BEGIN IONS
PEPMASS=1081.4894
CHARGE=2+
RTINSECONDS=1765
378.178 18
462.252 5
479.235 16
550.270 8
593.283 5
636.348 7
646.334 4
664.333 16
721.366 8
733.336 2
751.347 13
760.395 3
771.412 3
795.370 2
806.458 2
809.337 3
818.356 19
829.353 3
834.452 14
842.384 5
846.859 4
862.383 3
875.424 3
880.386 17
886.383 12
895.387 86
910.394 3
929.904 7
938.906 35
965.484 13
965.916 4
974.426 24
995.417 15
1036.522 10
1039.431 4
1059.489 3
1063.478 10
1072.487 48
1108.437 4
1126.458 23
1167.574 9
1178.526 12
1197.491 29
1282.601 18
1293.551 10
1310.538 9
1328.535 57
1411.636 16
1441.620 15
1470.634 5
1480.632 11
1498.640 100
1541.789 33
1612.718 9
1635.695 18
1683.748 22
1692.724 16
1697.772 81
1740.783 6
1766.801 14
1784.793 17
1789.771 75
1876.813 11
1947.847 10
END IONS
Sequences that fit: {"TIASPGHGIMAMDESNATC[Propionamide]GK": "75%"}
Precursor neutral mass: 2160.964 Da
Fragment assignments:
* 378.178 = y3
* 479.235 = y4
* 550.270 = y5
* 751.347 = y7
* 880.386 = y8
* 995.417 = y9
* 1126.458 = y10
* 1197.491 = y11
* 1328.535 = y12
* 1441.620 = y13
* 1635.695 = y15
* 818.356 = y15²⁺
* 1692.724 = y16
* 846.859 = y16²⁺
* 1789.771 = y17
* 895.387 = y17²⁺
* 1876.813 = y18
* 938.906 = y18²⁺
* 1947.847 = y19
* 974.426 = y19²⁺
* 664.333 = b7
* 721.366 = b8
* 834.452 = b9
* 965.484 = b10
* 1036.522 = b11
* 1167.574 = b12
* 1282.601 = b13
* 1411.636 = b14
* 1612.718 = b16
* 1683.748 = b17
* 842.384 = b17²⁺
* 1784.793 = b18
* 733.336 = y7-H2O
* 862.383 = y8-H2O
* 1108.437 = y10-H2O
* 1310.538 = y12-H2O
* 809.337 = y15-H2O²⁺
* 886.383 = y17-H2O²⁺
* 929.904 = y18-H2O²⁺
* 965.916 = y19-NH3²⁺
* 646.334 = b7-H2O
* 1766.801 = b18-H2O
* 636.348 = a7
* 806.458 = a9
* 1072.487 = precursor-H2O²⁺

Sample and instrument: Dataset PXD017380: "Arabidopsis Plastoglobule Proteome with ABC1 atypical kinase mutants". Organism: Arabidopsis thaliana. Conditions of this sample: strain: Col-0; time: 2.5 weeks growth; medium: soil, 16 hour photoperiod. Digest: trypsin. Recorded on Q Exactive.